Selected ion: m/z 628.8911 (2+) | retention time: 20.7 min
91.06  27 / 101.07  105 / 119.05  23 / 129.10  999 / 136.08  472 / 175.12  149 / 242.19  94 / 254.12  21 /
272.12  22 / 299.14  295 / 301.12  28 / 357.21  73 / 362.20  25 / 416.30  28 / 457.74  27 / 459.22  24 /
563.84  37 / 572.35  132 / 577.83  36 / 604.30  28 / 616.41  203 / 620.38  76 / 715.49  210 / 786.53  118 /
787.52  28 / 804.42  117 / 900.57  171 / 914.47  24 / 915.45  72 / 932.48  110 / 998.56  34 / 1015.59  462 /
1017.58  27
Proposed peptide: LKDNAVTVIKR [0.99]
PTMs: none; Chemical formula: C55H101N17O16; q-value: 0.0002; Source protein: PH domain-containing protein DDB_G0275795 (DDB_G0275795, Q1ZXL0); Location: 613-623
Marked peaks: 1015.59 -> y9, 715.49 -> y6, 616.41 -> y5, 900.57 -> y8, 175.12 -> y1, 572.35 -> y10²⁺, 786.53 -> y7, 242.19 -> b2, 620.38 -> parent-NH3²⁺, 357.21 -> b3, 563.84 -> y10-NH3²⁺, 998.56 -> y9-NH3, 416.30 -> y3, 301.12 -> internal DNA

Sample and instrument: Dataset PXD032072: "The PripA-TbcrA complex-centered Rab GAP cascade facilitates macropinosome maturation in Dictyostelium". Source species: Dictyostelium discoideum. Proteolysis: trypsin. Spectra from Q Exactive, fragmentation method HCD.